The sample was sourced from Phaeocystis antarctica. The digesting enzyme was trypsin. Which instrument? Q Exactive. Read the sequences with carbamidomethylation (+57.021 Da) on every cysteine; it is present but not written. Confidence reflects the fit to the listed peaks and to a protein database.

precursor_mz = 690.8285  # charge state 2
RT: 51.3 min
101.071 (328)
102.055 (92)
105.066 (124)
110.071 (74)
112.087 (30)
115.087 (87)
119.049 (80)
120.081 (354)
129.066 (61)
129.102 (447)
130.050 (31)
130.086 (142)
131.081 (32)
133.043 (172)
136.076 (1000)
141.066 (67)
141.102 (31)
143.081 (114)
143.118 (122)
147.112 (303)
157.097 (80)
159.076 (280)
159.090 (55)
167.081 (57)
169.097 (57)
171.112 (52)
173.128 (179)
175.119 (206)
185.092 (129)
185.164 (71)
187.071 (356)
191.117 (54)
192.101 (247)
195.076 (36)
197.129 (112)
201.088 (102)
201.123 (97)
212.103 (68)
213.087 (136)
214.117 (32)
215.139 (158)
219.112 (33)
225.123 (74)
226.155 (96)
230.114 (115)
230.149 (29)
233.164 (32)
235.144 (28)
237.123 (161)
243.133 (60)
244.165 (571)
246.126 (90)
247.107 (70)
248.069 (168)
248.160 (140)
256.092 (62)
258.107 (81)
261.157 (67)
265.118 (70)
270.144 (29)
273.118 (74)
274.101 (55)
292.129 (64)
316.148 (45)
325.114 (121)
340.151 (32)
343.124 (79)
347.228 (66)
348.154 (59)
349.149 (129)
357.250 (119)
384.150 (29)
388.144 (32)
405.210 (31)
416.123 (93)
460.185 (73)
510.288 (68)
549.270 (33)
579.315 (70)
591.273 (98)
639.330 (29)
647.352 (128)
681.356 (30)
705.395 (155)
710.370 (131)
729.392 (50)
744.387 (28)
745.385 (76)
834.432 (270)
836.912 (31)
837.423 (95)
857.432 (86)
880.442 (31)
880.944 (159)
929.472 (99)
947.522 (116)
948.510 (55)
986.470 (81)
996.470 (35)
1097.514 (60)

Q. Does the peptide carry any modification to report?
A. No, none.

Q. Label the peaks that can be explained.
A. 101.071 imm(Q) | 102.055 imm(E) | 129.102 y1-H2O | 130.086 y1-NH3 | 133.043 imm(C(cam)) | 136.076 imm(Y) | 147.112 y1 | 159.076 a2 | 187.071 b2 | 226.155 y2-H2O | 244.165 y2 | 256.092 b3-H2O | 274.101 b3 | 349.149 internal GYQ | 357.250 y3 | 405.210 internal YQL | 416.123 b4-H2O | 460.185 internal CIEG | 705.395 y6 | 834.432 y7 | 947.522 y8

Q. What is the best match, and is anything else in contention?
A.
#1 DASCIEGYQLPK [confident, 99%]

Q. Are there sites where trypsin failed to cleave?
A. Zero.

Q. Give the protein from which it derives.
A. 40S ribosomal protein S26 (PANT1444_LOCUS1676, A0A7S0HCR9), residues 65 to 76.

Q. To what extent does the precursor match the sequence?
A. The computed m/z is 690.8268; the error is therefore +2.4 ppm.